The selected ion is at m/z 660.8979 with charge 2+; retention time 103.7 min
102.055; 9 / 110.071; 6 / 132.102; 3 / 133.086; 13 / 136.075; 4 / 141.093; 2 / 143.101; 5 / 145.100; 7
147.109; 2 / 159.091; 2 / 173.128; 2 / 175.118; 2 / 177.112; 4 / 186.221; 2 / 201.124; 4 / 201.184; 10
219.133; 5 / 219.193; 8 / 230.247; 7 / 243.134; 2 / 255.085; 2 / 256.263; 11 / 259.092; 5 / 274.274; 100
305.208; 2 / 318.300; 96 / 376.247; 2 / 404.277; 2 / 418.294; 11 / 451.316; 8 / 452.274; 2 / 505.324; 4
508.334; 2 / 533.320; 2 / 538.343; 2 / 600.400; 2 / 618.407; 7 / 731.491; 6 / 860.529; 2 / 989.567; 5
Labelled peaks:
| m/z | ion |
|---|---|
| 132.10 | y1 +L |
| 219.13 | y2 +S |
| 418.29 | b1 +(itraq8)-L |
| 505.32 | b2 +S |
| 618.41 | b3 +L |
| 731.49 | b4 +L |
| 860.53 | b5 +E |
| 989.57 | b6 +E |
| 201.12 | y2-H2O |
| 600.40 | b3-H2O |
| 102.06 | E immonium |
| 305.21 | tag ion |
Assignment: (itraq8)-LSLLEELSL
Match confidence: strong, 90%
Modified residues: an iTRAQ 8-plex tag on the N-terminus
Molecular formula: C53[13C]7H105N12[15N]O19
Theoretical neutral mass: 1319.7855 Da
Precursor error: -3.2 ppm
Explained intensity: 16%
Bonds covered: 8 of 8
Taxon: Homo sapiens
Peptide ends: one end was not made by the enzyme
Residues whose order the peaks leave open: none

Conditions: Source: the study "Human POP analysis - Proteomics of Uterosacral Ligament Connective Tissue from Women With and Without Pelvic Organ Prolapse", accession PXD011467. Sample origin: Homo sapiens. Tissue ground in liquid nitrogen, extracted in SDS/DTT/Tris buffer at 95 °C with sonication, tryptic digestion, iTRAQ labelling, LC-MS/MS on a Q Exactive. Conditions of this sample: material: uterosacral ligament connective tissue. Digested with trypsin. Source instrument: Q Exactive.